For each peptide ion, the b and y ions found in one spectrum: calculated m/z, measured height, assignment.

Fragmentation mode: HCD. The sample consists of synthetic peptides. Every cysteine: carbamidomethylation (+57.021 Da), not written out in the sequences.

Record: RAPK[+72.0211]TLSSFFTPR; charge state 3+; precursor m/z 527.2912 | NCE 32
520.288 [999] (y4)
841.420 [909] (y7)
626.362 [863] (b5)
754.388 [628] (y6)
313.685 [460] (b5²⁺)
667.356 [430] (y5)
272.172 [358] (y2)
373.219 [303] (y3)
263.161 [262] (b4²⁺)
175.119 [247] (y1)
739.446 [238] (b6)
228.146 [238] (b2)
525.314 [198] (b4)
413.743 [196] (b7²⁺)
913.510 [175] (b8)
370.227 [142] (b6²⁺)
826.478 [123] (b7)
954.504 [94] (y8)
1060.579 [88] (b9)
334.182 [54] (y5²⁺)
1055.552 [46] (y9)
676.864 [33] (y11²⁺)
260.648 [18] (y4²⁺)
654.851 [10] (b11²⁺)

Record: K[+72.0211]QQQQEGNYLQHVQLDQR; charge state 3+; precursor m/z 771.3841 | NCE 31
303.178 [999] (y2)
329.182 [690] (b2)
659.347 [285] (y5)
457.241 [238] (b3)
895.474 [234] (y7)
1023.533 [206] (y8)
758.416 [140] (y6)
175.119 [128] (y1)
735.876 [125] (y12²⁺)
418.204 [117] (y3)
531.289 [116] (y4)
645.310 [108] (b10²⁺)
585.299 [99] (b4)
1136.617 [85] (y9)
448.241 [81] (y7²⁺)
800.397 [76] (y13²⁺)
992.485 [62] (y16²⁺)
650.344 [61] (y10²⁺)
713.358 [53] (b5)
864.427 [50] (y14²⁺)
512.270 [46] (y8²⁺)
842.400 [37] (b6)
1069.517 [27] (b17²⁺)
1417.671 [24] (b11)
1599.787 [20] (y13)
1013.465 [19] (b8)
357.182 [18] (b5²⁺)
450.215 [17] (b7²⁺)
1727.846 [17] (y14)
568.812 [15] (y9²⁺)
777.868 [12] (b12²⁺)
928.456 [10] (y15²⁺)
1289.612 [10] (b10)
891.432 [9] (b14²⁺)
1176.528 [8] (b9)
266.148 [6] (y4²⁺)
1470.745 [4] (y12)
1056.515 [3] (y17²⁺)

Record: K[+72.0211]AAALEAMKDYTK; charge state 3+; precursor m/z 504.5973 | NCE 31
147.113 [999] (y1)
620.816 [609] (y11²⁺)
656.334 [530] (y12²⁺)
272.160 [488] (b2)
343.198 [387] (b3)
856.423 [337] (y7)
411.224 [324] (y3)
585.297 [309] (y10²⁺)
654.346 [307] (y5)
248.160 [297] (y2)
785.386 [265] (y6)
985.466 [253] (y8)
526.251 [240] (y4)
549.779 [213] (y9²⁺)
414.235 [186] (b4)
393.197 [169] (y6²⁺)
428.715 [141] (y7²⁺)
1098.550 [105] (y9)
727.398 [82] (b7)
858.439 [74] (b8)
1169.587 [53] (y10)
328.684 [44] (b6²⁺)
493.237 [39] (y8²⁺)
551.284 [38] (b10²⁺)
1264.624 [23] (b11)
1101.561 [20] (b10)
327.676 [10] (y5²⁺)
632.816 [10] (b11²⁺)
986.534 [3] (b9)

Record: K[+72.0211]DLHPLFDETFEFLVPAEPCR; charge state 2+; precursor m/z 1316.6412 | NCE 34
175.119 [999] (y1)
566.293 [671] (b4)
429.234 [390] (b3)
316.150 [208] (b2)